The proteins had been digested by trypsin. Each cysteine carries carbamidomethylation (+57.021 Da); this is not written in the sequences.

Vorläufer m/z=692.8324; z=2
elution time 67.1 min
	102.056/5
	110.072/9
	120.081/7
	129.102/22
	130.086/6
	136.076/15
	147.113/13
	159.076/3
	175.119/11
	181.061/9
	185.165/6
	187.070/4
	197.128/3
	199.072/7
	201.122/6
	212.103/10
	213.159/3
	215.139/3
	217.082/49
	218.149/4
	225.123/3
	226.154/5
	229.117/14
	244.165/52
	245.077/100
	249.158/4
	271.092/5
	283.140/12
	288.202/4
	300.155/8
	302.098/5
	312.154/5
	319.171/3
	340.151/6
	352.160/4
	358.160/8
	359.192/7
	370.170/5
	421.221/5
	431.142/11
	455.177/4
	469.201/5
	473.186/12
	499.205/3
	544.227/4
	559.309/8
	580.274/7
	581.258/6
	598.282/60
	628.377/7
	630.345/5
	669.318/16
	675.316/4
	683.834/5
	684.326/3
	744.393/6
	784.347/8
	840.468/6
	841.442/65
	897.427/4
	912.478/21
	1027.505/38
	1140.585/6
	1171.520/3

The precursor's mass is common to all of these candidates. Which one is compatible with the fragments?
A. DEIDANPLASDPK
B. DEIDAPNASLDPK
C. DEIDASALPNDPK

DEIDAPNASLDPK, choice B. Series b and y, matched ions: 13 for A, 15 for B and 12 for C.

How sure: 99%
Fragment assignments: 245.077 = b2 | 841.442 = y8 | 598.282 = internal PNASLD | 244.165 = y2 | 217.082 = a2 | 1027.505 = y10 | 129.102 = y1-H2O | 912.478 = y9 | 229.117 = internal ID | 147.113 = y1 | 473.186 = b4 | 283.140 = internal APN | 212.103 = internal PN | 358.160 = b3 | 300.155 = internal IDA | 559.309 = y5 | 359.192 = y3 | 744.393 = y7 | 1140.585 = y11 | 130.086 = y1-NH3 | 340.151 = b3-H2O | 201.122 = internal SL | 226.154 = y2-H2O | 421.221 = y8 2+ | 630.345 = y6 | 683.834 = parent-H2O 2+ | 102.056 = imm. E | 370.170 = internal PNAS | 455.177 = b4-H2O | 544.227 = b5 | 187.070 = internal DA | 159.076 = internal AS | 684.326 = parent-NH3 2+